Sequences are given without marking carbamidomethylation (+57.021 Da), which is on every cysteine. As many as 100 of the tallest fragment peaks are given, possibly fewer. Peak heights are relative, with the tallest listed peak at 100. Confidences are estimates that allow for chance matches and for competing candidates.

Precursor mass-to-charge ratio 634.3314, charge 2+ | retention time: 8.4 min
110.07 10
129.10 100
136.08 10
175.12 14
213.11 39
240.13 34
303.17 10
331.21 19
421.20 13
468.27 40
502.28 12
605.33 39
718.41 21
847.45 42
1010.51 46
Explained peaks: 175.12 = y1 +R, 331.21 = y3 +GV, 468.27 = y4 +H, 605.33 = y5 +H, 303.17 = y5++, 718.41 = y6 +L, 847.45 = y7 +E, 1010.51 = y8 +Y, 421.20 = b3 +EKY, 240.13 = b2-H2O, 110.07 = imm. H, 136.08 = imm. Y
Proposed peptide: EKYELHHGVR
ID confidence: firm
Formula: C56H86N18O16 | Calculated monoisotopic mass: 1266.6469 Da | Precursor error: +1.0 ppm | Matched intensity: 67% | Cleavages seen: 7 of 9 | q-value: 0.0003 | Precursor neutral mass: 1266.648 Da | Order not fixed by the main ion series: E1-K2, G8-V9

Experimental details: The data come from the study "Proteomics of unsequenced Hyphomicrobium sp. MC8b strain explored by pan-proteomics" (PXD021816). Source organism: Hyphomicrobium sp. MC8b. Experimental condition: strain: MC8b; material: cells; medium: mineral minimal medium; time: exponential phase; genome: PRJEB40967. Protein digestion was performed with trypsin. Note that the instrument was Q Exactive HF.